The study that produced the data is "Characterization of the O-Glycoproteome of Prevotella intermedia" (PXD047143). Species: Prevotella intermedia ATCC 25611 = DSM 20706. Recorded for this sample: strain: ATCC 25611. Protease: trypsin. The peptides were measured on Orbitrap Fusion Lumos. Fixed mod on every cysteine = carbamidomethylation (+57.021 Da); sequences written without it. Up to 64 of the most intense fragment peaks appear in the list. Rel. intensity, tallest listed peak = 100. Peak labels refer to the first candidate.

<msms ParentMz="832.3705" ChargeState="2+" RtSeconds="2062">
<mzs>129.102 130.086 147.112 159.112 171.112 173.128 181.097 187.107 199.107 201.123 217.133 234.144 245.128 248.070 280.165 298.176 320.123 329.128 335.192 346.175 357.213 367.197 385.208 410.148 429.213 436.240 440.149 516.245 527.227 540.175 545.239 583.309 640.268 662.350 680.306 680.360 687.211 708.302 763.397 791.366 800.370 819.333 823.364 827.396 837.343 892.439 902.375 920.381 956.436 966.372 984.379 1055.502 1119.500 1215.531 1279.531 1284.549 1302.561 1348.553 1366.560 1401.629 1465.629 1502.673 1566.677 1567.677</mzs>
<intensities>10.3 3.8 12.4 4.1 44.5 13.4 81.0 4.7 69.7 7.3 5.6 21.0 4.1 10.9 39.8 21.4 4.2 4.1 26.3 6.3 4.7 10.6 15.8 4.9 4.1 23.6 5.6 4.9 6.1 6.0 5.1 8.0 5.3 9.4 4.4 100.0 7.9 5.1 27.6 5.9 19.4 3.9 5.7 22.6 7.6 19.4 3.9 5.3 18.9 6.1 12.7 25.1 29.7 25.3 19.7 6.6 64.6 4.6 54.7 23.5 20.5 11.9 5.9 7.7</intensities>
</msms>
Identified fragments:
y1	147.11
y2	234.14
y3	335.19
y4	436.24
y5	583.31
y6	680.36
y7	827.40
y8	956.44
y9	1119.50
y10	1279.53
y10²⁺	640.27
y11	1366.56
y12	1465.63
y13	1566.68
b2	199.11
b3	298.18
b4	385.21
b5	545.24
b6	708.30
b7	837.34
b8	984.38
y1-H2O	129.10
y1-NH3	130.09
y6-H2O	662.35
y7-CH4SO	763.40
y8-CH4SO	892.44
y9-CH4SO	1055.50
y10-CH4SO	1215.53
y11-CH4SO	1302.56
y11-H2O	1348.55
y12-CH4SO	1401.63
y13-CH4SO	1502.67
b2-H2O	181.10
b3-H2O	280.17
b4-H2O	367.20
b5-H2O	527.23
b7-H2O	819.33
b8-CH4SO	920.38
b8-H2O	966.37
a2	171.11
a4	357.21
a6	680.31
p-CH4SO²⁺	800.37
p-H2O²⁺	823.36
int VS-CO	159.11
int TV-CO	173.13
int VS	187.11
int TV	201.12
int PF-CO	217.13
int PF	245.13
int SC	248.07
int PFT	346.18
int YEM[+15.9949]	440.15
int SCYE	540.18
y13+i	1567.68
Putative peptide: PTVSCYEM[+15.9949]PFTTSK - 99%
Calculated mass: 1662.7269 Da
Precursor mass error: -0.3 ppm
Cleavages seen: 13 of 13
Protein match: Uncharacterized protein (CUB97_05670, A0A2M8M971)
Species: Prevotella intermedia
Precursor neutral mass: 1662.726 Da